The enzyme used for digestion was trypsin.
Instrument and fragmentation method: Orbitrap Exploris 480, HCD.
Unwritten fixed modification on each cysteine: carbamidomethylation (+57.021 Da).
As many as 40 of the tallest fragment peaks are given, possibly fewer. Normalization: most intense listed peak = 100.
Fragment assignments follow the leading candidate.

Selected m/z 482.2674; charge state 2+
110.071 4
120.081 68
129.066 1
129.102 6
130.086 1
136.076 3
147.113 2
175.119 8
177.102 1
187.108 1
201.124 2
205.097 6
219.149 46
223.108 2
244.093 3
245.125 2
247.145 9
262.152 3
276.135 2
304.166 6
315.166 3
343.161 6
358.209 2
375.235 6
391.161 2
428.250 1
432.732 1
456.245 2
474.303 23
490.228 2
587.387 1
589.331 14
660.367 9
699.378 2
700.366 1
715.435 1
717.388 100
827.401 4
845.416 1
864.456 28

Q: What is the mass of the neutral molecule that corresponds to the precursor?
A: 962.520 Da, from (m/z − 1.00728) × 2.

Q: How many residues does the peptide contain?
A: 9 residues in total.

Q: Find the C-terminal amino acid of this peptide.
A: R = arginine.

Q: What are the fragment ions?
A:
717.388: y7
120.081: imm. F
219.149: a2
864.456: y8
474.303: y4
589.331: y5
660.367: y6
247.145: b2
175.119: y1
375.235: y3
343.161: int GADV
304.166: b3
205.097: int FG
262.152: y2
244.093: int GAD
358.209: y3-17
699.378: y7-18
276.135: int FGA
245.125: y2-17
391.161: int FGAD
490.228: b5
201.124: int IS
177.102: int FG-28
700.366: y7-17
432.732: y8^2+
129.066: int GA

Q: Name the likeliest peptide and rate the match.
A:
* VFGADVISR: 99%